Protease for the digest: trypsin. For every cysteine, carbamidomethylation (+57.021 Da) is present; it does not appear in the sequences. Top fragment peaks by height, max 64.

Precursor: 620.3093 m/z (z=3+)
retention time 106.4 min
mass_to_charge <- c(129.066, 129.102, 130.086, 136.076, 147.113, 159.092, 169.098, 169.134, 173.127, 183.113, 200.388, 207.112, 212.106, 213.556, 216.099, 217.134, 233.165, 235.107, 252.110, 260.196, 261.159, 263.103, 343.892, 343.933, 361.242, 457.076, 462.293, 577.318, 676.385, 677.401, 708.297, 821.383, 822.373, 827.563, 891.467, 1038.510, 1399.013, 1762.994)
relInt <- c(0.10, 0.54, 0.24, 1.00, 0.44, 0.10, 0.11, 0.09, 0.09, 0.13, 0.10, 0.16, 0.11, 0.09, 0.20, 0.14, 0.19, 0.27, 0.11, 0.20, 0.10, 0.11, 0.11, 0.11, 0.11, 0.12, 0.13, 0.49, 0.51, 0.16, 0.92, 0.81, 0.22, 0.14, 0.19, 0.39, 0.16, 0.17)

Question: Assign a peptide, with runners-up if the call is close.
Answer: FSSRDDIFSQVDTTLK [near certain, 99%]

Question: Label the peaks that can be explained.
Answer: y1-H2O at 129.10; y1-NH3 at 130.09; y1 at 147.11; a2 at 207.11; internal SQ at 216.10; internal IF-CO at 233.17; b2 at 235.11; y2 at 260.20; internal IF at 261.16; y3 at 361.24; y4 at 462.29; y5 at 577.32; y6 at 676.39; b6 at 708.30; b7 at 821.38; y8 at 891.47

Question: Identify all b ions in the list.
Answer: b2, b6 and b7.